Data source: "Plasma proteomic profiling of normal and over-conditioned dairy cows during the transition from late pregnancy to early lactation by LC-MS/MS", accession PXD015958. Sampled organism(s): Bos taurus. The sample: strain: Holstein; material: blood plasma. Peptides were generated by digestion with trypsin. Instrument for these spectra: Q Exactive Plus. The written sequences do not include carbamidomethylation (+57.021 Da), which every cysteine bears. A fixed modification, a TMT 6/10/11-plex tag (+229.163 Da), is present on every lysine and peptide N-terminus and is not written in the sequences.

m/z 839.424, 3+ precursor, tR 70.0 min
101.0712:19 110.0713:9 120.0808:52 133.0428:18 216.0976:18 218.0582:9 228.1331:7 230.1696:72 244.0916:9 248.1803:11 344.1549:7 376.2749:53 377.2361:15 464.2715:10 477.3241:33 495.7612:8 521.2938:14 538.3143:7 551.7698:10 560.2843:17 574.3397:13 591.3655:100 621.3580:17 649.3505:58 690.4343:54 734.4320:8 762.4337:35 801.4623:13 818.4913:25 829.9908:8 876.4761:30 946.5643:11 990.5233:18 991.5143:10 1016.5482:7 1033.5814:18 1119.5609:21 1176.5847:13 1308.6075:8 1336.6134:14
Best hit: FSGQLNNEGCFSQQVNTK
ID confidence: 0.99
Modified residues: only the fixed ones
Calculated monoisotopic mass: 2515.2531 Da
Share of listed intensity explained: 88%
Bond coverage: 16 of 17
Observed mass: 2515.250 Da
Explained peaks:
101.0712: immonium Q
120.0808: immonium F
133.0428: immonium C(cam)
216.0976: SQ internal
218.0582: GC internal
228.1331: LN internal
230.1696: cleaved tag
244.0916: NE internal
344.1549: SQQ internal
376.2749: y1+
377.2361: b1+
464.2715: b2+
477.3241: y2+
521.2938: b3+
574.3397: y3-NH3+
591.3655: y3+
621.3580: a4+
649.3505: b4+
690.4343: y4+
762.4337: b5+
801.4623: y5-NH3+
818.4913: y5+
876.4761: b6+
990.5233: b7+
1016.5482: y7-NH3+
1033.5814: y7+
1119.5609: b8+
1176.5847: b9+
1336.6134: b10+